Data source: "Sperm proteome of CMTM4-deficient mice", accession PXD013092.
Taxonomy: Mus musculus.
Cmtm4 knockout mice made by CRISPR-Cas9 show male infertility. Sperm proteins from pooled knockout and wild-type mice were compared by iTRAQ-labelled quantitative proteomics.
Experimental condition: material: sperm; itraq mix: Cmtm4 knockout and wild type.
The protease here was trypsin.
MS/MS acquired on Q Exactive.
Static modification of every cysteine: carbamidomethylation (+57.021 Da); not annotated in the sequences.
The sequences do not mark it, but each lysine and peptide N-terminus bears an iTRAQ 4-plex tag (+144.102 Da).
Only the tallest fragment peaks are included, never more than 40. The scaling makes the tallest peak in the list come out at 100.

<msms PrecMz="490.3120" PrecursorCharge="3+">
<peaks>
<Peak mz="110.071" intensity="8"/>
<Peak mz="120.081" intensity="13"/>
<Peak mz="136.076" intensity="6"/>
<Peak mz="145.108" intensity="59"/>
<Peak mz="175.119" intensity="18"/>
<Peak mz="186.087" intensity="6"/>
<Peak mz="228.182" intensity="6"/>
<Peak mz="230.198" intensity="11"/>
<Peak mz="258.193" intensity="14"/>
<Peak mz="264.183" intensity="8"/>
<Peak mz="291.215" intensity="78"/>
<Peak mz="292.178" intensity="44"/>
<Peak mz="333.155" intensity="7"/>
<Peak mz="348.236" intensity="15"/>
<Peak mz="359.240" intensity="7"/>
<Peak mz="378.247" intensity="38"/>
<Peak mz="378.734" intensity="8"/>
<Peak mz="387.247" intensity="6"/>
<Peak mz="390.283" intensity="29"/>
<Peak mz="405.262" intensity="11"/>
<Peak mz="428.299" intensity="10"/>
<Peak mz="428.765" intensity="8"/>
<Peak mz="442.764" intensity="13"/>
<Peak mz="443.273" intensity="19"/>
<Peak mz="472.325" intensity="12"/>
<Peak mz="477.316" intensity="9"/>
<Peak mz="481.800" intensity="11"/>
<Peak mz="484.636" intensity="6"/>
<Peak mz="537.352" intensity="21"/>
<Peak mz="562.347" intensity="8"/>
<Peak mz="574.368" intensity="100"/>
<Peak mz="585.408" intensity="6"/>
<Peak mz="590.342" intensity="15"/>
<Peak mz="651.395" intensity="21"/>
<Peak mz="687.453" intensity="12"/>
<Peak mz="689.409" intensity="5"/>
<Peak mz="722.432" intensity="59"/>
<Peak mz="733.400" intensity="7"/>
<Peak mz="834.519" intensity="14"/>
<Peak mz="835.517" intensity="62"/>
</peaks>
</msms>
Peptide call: GKPANQLLALR - very likely
Formula: C60[13C]6H117N19[15N]2O16
Calculated mass: 1467.9129 Da
Matched intensity: 16%
Bonds covered: 5 of 10
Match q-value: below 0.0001
Measured neutral mass: 1467.914 Da
Labelled peaks: 145.108 cleaved tag | 175.119 y1 | 442.764 b6^2 | 472.325 y4 | 378.734 b5^2 | 359.240 y3 | 484.636 prec-17^3 | 585.408 y5